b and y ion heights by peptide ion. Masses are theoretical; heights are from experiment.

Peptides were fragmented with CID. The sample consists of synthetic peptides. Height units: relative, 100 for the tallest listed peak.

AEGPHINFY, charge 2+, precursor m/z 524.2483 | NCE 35
  182.081(33%) y1
  201.087(9%) b2
  258.108(1%) b3
  329.150(25%) y2
  424.208(10%) y7(2+)
  433.711(18%) b8(2+)
  443.193(3%) y3
  488.730(2%) y8(2+)
  492.220(8%) b5
  556.277(3%) y4
  605.304(9%) b6
  719.347(26%) b7
  790.388(2%) y6
  847.410(28%) y7
  866.416(100%) b8

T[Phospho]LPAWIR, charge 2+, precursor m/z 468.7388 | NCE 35
  175.119(3%) y1
  288.203(14%) y2
  295.105(31%) b2
  321.690(85%) y5(2+)
  378.232(1%) y6(2+)
  392.158(1%) b3
  474.282(2%) y3
  545.319(3%) y4
  642.372(100%) y5
  649.275(10%) b5
  755.456(2%) y6
  762.359(3%) b6

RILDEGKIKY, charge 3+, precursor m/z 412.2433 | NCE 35
  182.081(35%) y1
  270.192(3%) b2
  276.181(9%) y4(2+)
  304.692(55%) y5(2+)
  310.176(7%) y2
  314.177(4%) b5(2+)
  342.687(2%) b6(2+)
  369.213(29%) y6(2+)
  383.277(7%) b3
  406.735(20%) b7(2+)
  423.260(6%) y3
  426.727(2%) y7(2+)
  463.277(5%) b8(2+)
  483.269(1%) y8(2+)
  498.303(64%) b4
  527.324(100%) b9(2+)
  539.811(3%) y9(2+)
  551.355(2%) y4
  608.377(5%) y5
  627.346(21%) b5
  684.367(4%) b6
  812.462(3%) b7
  925.547(2%) b8

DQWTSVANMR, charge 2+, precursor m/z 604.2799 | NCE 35
  175.119(1%) y1
  244.093(40%) b2
  306.159(11%) y2
  389.697(2%) y7(2+)
  420.202(34%) y3
  430.172(31%) b3
  482.737(14%) y8(2+)
  491.239(68%) y4
  531.220(32%) b4
  546.766(5%) y9(2+)
  590.308(26%) y5
  618.252(4%) b5
  677.340(56%) y6
  717.320(19%) b6
  778.388(80%) y7
  788.357(16%) b7
  902.400(6%) b8
  964.467(100%) y8
  1033.441(7%) b9

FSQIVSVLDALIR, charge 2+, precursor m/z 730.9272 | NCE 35
  288.203(14%) y2
  363.166(13%) b3
  400.255(1%) y7(2+)
  401.287(12%) y3
  472.324(17%) y4
  476.250(22%) b4
  493.306(2%) y9(2+)
  575.319(44%) b5
  587.351(55%) y5
  613.877(14%) y11(2+)
  657.393(5%) y12(2+)
  662.351(14%) b6
  700.435(69%) y6
  761.419(11%) b7
  799.504(25%) y7
  874.503(20%) b8
  886.536(100%) y8
  985.604(57%) y9
  989.530(7%) b9
  1060.567(8%) b10
  1098.688(15%) y10
  1173.651(13%) b11
  1226.747(1%) y11
  1286.735(8%) b12

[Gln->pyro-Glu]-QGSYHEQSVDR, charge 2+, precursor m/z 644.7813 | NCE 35
  256.093(1%) b3
  290.146(12%) y2
  302.656(1%) y5(2+)
  389.214(10%) y3
  419.156(1%) b4
  435.707(61%) y7(2+)
  450.678(1%) b8(2+)
  476.246(54%) y4
  500.212(2%) b9(2+)
  517.239(13%) y8(2+)
  556.215(62%) b5
  560.755(8%) y9(2+)
  589.265(3%) y10(2+)
  604.305(46%) y5
  685.258(52%) b6
  733.348(100%) y6
  813.316(45%) b7
  870.406(27%) y7
  900.348(9%) b8
  999.417(5%) b9
  1114.444(51%) b10

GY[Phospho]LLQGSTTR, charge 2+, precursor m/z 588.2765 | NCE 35
  175.119(1%) y1
  276.167(5%) y2
  301.058(17%) b2
  377.214(12%) y3
  414.142(48%) b3
  464.246(11%) y4
  521.268(100%) y5
  527.227(50%) b4
  649.326(64%) y6
  655.285(50%) b5
  712.307(7%) b6
  762.410(26%) y7
  799.339(7%) b7
  875.495(14%) y8
  900.386(3%) b8
  1001.434(3%) b9

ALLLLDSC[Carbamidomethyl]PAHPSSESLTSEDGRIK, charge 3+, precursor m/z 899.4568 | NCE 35
  298.213(8%) b3
  411.297(9%) b4
  453.238(1%) y8(2+)
  473.319(7%) y4
  509.780(1%) y9(2+)
  524.381(6%) b5
  553.296(4%) y10(2+)
  588.346(3%) y5
  596.313(2%) b11(2+)
  617.817(2%) y11(2+)
  639.408(6%) b6
  644.840(3%) b12(2+)
  661.333(3%) y12(2+)
  688.356(2%) b13(2+)
  704.849(3%) y13(2+)
  717.389(3%) y6
  726.440(7%) b7
  731.872(1%) b14(2+)
  753.376(28%) y14(2+)
  796.393(5%) b15(2+)
  804.421(9%) y7
  821.905(10%) y15(2+)
  857.424(9%) y16(2+)
  886.470(6%) b8
  905.469(9%) y8
  946.975(4%) b18(2+)
  983.523(2%) b9
  985.965(20%) y18(2+)
  990.491(2%) b19(2+)
  1018.553(3%) y9
  1029.481(53%) y19(2+)
  1054.560(4%) b10
  1086.995(100%) y20(2+)
  1105.585(6%) y10
  1112.526(2%) b21(2+)
  1141.036(2%) b22(2+)
  1143.537(86%) y21(2+)
  1191.619(25%) b11
  1200.079(17%) y22(2+)
  1219.087(3%) b23(2+)
  1234.627(3%) y11
  1256.621(12%) y23(2+)
  1275.629(5%) b24(2+)
  1288.672(2%) b12
  1313.163(3%) y24(2+)
  1321.659(2%) y12
  1408.691(1%) y13
  1505.744(7%) y14

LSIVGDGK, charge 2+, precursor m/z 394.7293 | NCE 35
  201.123(40%) b2
  204.134(12%) y2
  294.671(12%) y6(2+)
  314.207(9%) b3
  319.161(2%) y3
  376.183(48%) y4
  413.276(16%) b4
  475.251(54%) y5
  585.324(8%) b6
  588.335(100%) y6
  675.367(22%) y7

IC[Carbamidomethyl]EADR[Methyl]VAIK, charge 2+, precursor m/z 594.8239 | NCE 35
  260.197(13%) y2
  274.122(20%) b2
  331.234(9%) y3
  380.176(3%) b6(2+)
  393.745(2%) y7(2+)
  403.165(9%) b3
  429.711(8%) b7(2+)
  430.302(9%) y4
  458.267(7%) y8(2+)
  465.229(28%) b8(2+)
  474.202(5%) b4
  521.771(7%) b9(2+)
  538.282(81%) y9(2+)
  589.229(2%) b5
  600.419(27%) y5
  715.446(12%) y6
  759.345(9%) b6
  786.483(29%) y7
  858.414(17%) b7
  915.526(57%) y8
  929.451(82%) b8
  1042.535(100%) b9
  1075.556(6%) y9

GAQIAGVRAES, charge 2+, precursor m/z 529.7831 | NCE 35
  235.092(2%) y2
  257.124(10%) b3
  306.130(5%) y3
  370.208(14%) b4
  377.222(3%) b8(2+)
  412.741(3%) b9(2+)
  441.246(58%) b5
  462.231(34%) y4
  465.754(15%) y9(2+)
  477.262(100%) b10(2+)
  498.267(18%) b6
  501.272(3%) y10(2+)
  561.299(9%) y5
  597.336(25%) b7
  618.321(80%) y6
  689.358(33%) y7
  753.437(16%) b8
  802.442(11%) y8
  824.474(11%) b9
  930.500(3%) y9
  953.516(4%) b10

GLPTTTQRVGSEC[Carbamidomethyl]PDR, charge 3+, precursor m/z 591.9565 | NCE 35
  477.772(6%) b9(2+)
  538.251(12%) y9(2+)
  547.229(6%) y4
  571.309(6%) b6
  652.804(12%) y11(2+)
  703.328(18%) y12(2+)
  753.852(12%) y13(2+)
  763.304(12%) y6
  802.378(100%) y14(2+)